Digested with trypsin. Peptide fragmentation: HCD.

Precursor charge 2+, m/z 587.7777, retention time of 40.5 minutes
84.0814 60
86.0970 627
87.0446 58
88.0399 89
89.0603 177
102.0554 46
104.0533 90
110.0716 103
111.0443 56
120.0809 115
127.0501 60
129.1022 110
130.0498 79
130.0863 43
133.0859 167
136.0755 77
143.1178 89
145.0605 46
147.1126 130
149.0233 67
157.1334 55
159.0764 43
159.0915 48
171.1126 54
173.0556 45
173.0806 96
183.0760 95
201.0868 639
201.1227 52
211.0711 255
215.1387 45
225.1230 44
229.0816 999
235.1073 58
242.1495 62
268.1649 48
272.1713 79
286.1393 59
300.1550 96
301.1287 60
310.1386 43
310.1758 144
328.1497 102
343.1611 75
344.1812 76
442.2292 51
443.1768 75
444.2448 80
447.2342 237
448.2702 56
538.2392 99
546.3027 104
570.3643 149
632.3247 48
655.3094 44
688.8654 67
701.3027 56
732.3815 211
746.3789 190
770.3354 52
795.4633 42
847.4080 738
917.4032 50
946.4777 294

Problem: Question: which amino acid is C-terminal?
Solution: Lysine, i.e. K.

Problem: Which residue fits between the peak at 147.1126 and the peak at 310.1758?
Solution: The separation is 163.0632, consistent with tyrosine (Y) at residue mass 163.0633.

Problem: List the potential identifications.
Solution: [+42.0106]-DAVDWVHYK (almost certain)

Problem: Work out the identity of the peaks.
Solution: 84.0814 imm(K-NH3) | 88.0399 imm(D) | 110.0716 imm(H) | 129.1022 y_1-H2O | 130.0498 a_1 | 130.0863 y_1-NH3 | 136.0755 imm(Y) | 143.1178 int. AV-CO | 147.1126 y_1 | 159.0915 imm(W) | 171.1126 int. AV | 201.0868 a_2 | 211.0711 b_2-H2O | 229.0816 b_2 | 286.1393 int. AVD | 300.1550 a_3 | 301.1287 int. HY | 310.1386 b_3-H2O | 310.1758 y_2 | 328.1497 b_3 | 443.1768 b_4 | 447.2342 y_3 | 538.2392 int. DWVH | 546.3027 y_4 | 732.3815 y_5 | 847.4080 y_6 | 946.4777 y_7

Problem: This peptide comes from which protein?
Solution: Cytosolic purine 5'-nucleotidase (NT5C2, P49902), residues 203 to 211.